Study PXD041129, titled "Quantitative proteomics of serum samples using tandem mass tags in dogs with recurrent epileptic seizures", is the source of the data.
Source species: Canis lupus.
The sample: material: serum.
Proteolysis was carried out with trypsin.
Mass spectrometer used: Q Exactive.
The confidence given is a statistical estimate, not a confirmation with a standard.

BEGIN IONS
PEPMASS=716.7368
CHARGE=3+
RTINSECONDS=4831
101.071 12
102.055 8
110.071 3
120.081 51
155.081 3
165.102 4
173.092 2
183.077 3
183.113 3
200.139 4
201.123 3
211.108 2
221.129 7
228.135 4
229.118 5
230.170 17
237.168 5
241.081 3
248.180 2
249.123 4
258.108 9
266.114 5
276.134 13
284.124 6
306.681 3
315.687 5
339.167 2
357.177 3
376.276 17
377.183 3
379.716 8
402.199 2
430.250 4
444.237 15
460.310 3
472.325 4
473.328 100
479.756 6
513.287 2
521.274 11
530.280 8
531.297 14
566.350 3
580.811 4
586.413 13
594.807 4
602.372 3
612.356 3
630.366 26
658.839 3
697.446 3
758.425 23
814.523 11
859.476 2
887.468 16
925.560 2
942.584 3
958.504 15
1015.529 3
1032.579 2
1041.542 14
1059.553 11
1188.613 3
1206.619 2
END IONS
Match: (+229.16)-AETVQEATFQVELPK(+229.16) (99%)
Modifications: a TMT 6/10/11-plex tag on the N-terminus and a TMT 6/10/11-plex tag on K15 | Mass error: +0.3 ppm | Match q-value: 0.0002 | Protein match: Inter-alpha-trypsin inhibitor heavy chain 4 (ITIH4, A0A8C0M760) | Residues: 135-149 | Taxon: Canis lupus | Measured neutral mass: 2147.189 Da | Order not shown by the fragments: A1-E2, V11-E12
Fragment ions: 376.276 [y1+], 473.328 [y2+], 237.168 [y2++], 586.413 [y3+], 814.523 [y5+], 942.584 [y6+], 430.250 [b2+], 531.297 [b3+], 630.366 [b4+], 758.425 [b5+], 887.468 [b6+], 958.504 [b7+], 1059.553 [b8+], 1206.619 [b9+], 697.446 [y4-H2O+], 925.560 [y6-NH3+], 513.287 [b3-H2O+], 612.356 [b4-H2O+], 1041.542 [b8-H2O+], 1188.613 [b9-H2O+], 602.372 [a4+], 859.476 [a6+], 155.081 [internal AT-H2O], 173.092 [internal AT], 183.113 [internal TV-H2O], 200.139 [internal VQ-CO], 201.123 [internal TV], 211.108 [internal VE-H2O], 221.129 [internal TF-CO], 228.135 [internal VQ], 229.118 [internal VE], 249.123 [internal TF], 258.108 [internal QE], 276.134 [internal FQ], 339.167 [internal VQE-H2O], 357.177 [internal VQE], 377.183 [internal TFQ], 101.071 [immonium Q], 102.055 [immonium E], 120.081 [immonium F], 230.170 [whole tag]